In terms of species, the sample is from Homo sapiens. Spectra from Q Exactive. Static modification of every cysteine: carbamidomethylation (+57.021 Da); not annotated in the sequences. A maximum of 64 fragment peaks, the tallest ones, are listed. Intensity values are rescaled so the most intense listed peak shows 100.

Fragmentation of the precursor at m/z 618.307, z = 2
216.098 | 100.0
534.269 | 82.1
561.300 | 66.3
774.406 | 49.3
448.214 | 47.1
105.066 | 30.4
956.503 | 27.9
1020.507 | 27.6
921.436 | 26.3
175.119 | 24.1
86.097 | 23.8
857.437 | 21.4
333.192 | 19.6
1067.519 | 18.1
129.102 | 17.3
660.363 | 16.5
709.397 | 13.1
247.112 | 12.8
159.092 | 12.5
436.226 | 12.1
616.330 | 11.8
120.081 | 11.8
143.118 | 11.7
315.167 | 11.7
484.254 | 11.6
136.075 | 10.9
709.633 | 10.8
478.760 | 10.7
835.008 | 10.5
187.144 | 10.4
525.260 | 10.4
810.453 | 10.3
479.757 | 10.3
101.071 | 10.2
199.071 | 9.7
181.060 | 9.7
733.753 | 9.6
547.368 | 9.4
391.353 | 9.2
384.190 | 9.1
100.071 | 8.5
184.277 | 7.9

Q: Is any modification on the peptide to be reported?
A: Yes. Modification list: oxidation on M4.

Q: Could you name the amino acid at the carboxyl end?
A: Arginine (R).

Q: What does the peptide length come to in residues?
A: Number of residues: 11.

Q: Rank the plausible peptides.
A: SQVM(ox)NVIGSER
Conf.: very strong
Other contenders: -

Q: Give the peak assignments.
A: {"b2": 216.098, "y5": 561.300, "y7": 774.406, "y4": 448.214, "y9-CH4SO": 956.503, "y9": 1020.507, "y8": 921.436, "y1": 175.119, "imm(L/I)": 86.097, "y8-CH4SO": 857.437, "y6": 660.363, "int(VM(ox))": 247.112, "b3": 315.167, "imm(Q)": 101.071, "b2-NH3": 199.071}

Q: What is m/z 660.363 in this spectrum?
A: The peak at m/z 660.363 is y6: the last 6 residues (VIGSER), charge 1+.